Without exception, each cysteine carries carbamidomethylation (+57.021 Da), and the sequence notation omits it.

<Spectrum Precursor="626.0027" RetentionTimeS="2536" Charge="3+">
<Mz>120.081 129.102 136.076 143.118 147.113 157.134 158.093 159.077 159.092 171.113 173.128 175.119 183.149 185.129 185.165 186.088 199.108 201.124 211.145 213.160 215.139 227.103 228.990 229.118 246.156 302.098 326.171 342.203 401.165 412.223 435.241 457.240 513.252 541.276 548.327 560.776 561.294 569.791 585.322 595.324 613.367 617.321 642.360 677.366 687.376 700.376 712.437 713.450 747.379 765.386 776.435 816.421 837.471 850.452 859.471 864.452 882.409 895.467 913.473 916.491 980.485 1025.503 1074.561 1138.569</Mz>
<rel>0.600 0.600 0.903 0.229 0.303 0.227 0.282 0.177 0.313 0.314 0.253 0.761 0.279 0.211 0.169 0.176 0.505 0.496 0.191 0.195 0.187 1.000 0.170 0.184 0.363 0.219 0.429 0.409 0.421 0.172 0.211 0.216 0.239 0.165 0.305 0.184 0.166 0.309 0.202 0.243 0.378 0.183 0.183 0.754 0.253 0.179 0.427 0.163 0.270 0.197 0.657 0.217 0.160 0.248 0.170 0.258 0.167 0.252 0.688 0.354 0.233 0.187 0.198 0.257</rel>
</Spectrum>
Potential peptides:
  AVHQESIVVPENVDAIR (confidence 90%)
Chemical formula: C81H134N24O27; Theoretical neutral mass: 1874.9850 Da; Bond coverage: 7 of 16; Precursor neutral mass: 1874.986 Da; Specificity: one end was not made by the enzyme; Order not fixed by the main ion series: A1-V2, H3-I7, N12-I16
Assigned peaks: 143.118 a2 | 158.093 y1-NH3 | 171.113 b2 | 175.119 y1 | 326.171 VPE internal | 457.240 y8++ | 687.376 y6 | 747.379 b7-H2O | 765.386 b7 | 816.421 y7 | 864.452 b8 | 895.467 y8-H2O | 913.473 y8

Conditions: Recorded for this sample: organism: Metallosphaera javensis; material: whole cells; treatment: none (host monoculture). Proteins were proteolysed with trypsin. Instrument: Orbitrap Exploris 480 (fragmentation by HCD).